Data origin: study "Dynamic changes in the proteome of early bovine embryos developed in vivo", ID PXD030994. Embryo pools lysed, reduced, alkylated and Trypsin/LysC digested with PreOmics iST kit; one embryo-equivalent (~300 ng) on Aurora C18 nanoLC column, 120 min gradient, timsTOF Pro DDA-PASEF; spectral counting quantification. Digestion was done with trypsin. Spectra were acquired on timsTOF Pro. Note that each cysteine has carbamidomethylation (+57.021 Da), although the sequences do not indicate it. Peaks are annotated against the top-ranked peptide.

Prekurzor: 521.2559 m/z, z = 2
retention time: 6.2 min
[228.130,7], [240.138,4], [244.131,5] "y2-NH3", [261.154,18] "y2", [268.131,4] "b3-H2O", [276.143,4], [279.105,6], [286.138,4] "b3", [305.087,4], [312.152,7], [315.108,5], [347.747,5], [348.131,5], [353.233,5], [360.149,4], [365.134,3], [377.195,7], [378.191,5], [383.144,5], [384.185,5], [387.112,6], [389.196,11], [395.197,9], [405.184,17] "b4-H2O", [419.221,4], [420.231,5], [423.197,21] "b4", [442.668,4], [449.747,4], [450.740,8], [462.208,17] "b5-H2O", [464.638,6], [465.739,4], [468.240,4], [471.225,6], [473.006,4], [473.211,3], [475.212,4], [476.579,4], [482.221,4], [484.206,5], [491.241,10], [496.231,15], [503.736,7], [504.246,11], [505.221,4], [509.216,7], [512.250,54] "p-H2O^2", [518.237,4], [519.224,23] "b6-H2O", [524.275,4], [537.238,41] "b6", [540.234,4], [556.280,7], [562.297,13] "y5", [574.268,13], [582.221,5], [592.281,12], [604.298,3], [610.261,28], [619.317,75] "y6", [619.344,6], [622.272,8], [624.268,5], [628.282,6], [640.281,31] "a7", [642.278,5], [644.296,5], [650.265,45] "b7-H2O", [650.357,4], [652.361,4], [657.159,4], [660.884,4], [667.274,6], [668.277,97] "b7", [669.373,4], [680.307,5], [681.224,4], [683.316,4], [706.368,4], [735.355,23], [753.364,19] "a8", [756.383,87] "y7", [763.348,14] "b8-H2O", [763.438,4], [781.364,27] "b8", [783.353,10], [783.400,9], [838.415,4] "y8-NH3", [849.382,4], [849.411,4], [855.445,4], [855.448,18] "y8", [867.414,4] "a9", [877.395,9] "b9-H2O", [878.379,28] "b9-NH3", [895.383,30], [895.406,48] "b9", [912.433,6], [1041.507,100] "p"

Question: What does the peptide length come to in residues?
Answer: Number of residues: 10.

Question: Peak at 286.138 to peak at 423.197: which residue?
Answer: The gap equals 137.059 and corresponds to histidine (H), which has a residue mass of 137.059.

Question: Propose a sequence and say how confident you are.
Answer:
#1 EGVHGGMINK (99%)

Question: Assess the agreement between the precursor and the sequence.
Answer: Theory gives m/z 521.2609; the error is then -9.7 ppm.